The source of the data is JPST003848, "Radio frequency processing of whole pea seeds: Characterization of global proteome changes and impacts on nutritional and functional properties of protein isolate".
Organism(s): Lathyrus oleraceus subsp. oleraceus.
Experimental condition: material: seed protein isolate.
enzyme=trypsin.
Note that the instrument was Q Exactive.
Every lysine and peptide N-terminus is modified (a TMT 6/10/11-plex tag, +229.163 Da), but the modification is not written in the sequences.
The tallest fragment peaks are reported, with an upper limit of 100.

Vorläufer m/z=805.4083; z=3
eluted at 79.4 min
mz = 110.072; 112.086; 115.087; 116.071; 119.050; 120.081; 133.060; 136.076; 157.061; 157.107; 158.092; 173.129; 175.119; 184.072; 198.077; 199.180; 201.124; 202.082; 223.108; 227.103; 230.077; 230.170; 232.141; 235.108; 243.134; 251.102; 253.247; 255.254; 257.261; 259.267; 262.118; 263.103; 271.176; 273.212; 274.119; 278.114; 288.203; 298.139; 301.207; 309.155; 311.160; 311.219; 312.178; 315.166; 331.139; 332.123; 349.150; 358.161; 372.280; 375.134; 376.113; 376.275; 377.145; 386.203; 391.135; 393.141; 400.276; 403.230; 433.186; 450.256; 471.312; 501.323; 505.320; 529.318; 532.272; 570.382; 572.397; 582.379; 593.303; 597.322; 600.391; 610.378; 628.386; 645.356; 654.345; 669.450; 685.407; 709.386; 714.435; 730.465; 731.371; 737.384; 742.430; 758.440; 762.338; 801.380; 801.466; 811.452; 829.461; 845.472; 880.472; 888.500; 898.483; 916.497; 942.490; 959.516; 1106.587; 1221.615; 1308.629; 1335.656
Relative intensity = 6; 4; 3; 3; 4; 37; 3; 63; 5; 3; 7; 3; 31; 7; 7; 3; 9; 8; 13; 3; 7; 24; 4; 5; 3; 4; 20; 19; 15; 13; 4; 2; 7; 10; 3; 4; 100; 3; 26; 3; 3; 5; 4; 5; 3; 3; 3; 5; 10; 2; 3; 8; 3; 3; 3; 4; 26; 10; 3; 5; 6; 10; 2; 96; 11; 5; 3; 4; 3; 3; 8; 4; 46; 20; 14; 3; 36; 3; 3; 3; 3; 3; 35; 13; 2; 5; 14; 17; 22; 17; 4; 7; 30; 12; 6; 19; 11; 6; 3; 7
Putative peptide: AVEVGGSSYNDFNSLIEDLR
Chance of being right: 99%
Other candidates: n/a
Modifications: only the fixed ones; Elemental formula: C102[13C]4H165N26[15N]O37; Theoretical neutral mass: 2413.1964 Da; Matched intensity: 80%; Backbone bonds with an ion: 19 of 19; Protein match: Glycosyltransferase (KIW84_073258, A0A9D4ZWD0); Protein positions: 458-477; Measured neutral mass: 2413.203 Da; Order not fixed by the main ion series: none
Peak labels: {"112.09": "Imm-R-NH3", "120.08": "Imm-F", "136.08": "Imm-Y", "157.11": "y1-H2O", "158.09": "y1-NH3", "173.13": "int. SL-CO", "175.12": "y1", "184.07": "int. NS-H2O", "201.12": "int. SL", "202.08": "int. NS", "223.11": "int. SY-CO", "230.08": "int. ND", "230.17": "tag ion", "235.11": "int. DF-CO", "243.13": "int. IE", "251.10": "int. SY", "262.12": "int. FN", "263.10": "int. DF", "271.18": "y2-NH3", "273.21": "a1", "278.11": "int. YN", "288.20": "y2", "301.21": "b1", "315.17": "int. NSL", "331.14": "int. FNS-H2O", "349.15": "int. FNS", "358.16": "int. IED", "372.28": "a2", "377.15": "int. NDF", "386.20": "y3-NH3", "393.14": "int. YND", "400.28": "b2", "403.23": "y3", "501.32": "a3", "529.32": "b3", "532.27": "y4", "600.39": "a4", "610.38": "b4-H2O", "628.39": "b4", "645.36": "y5", "685.41": "b5", "714.44": "a6", "742.43": "b6", "758.44": "y6", "801.47": "a7", "811.45": "b7-H2O", "829.46": "b7", "845.47": "y7", "888.50": "a8", "898.48": "b8-H2O", "916.50": "b8", "942.49": "y8-NH3", "959.52": "y8", "1106.59": "y9", "1221.62": "y10", "1308.63": "b11", "1335.66": "y11"}